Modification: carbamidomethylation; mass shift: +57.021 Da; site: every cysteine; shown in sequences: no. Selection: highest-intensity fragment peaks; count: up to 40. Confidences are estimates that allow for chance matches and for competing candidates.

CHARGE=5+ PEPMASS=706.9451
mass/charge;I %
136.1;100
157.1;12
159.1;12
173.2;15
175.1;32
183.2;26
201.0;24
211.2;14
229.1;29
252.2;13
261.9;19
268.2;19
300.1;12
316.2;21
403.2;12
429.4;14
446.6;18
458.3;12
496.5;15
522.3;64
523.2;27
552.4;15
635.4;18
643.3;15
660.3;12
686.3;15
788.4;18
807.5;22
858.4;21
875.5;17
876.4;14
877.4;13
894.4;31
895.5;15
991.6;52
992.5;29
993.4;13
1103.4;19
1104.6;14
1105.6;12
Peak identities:
136.1,imm(Y)
157.1,y1-H2O or y2(2+)
175.1,y1
261.9,y4(2+)
496.5,y9(2+)
522.3,y4
523.2,y4 M+1
635.4,y5
660.3,b7
807.5,y7
894.4,y8 or b9
991.6,y9
992.5,y9 M+1
Sequence: AGDNSQSAYIPMSPGPHHFDPLGYPSTALPIHR
Conf.: strong, 90%
Mods: none; Chemical formula: C158H232N44O47S; Intensity explained: 49%; Cleavages seen: 6 of 32; Source protein: GRB2-associated binding protein 2 (Gab2, A0ABK0LBL6); Protein positions: 486-518; Taxon: Rattus norvegicus; Order not fixed by the main ion series: A1-S7, A8-Y24, P25-S26, T27-A28, P30-H32

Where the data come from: Organism of origin: Rattus norvegicus. The sample: material: cortical neuron lysate; time: 7 days in vitro; extract: GST-14-3-3 epsilon pull-down. Peptides were generated by digestion with trypsin. Instrument: Orbitrap Fusion. Fragment tolerance: 0.5 m/z.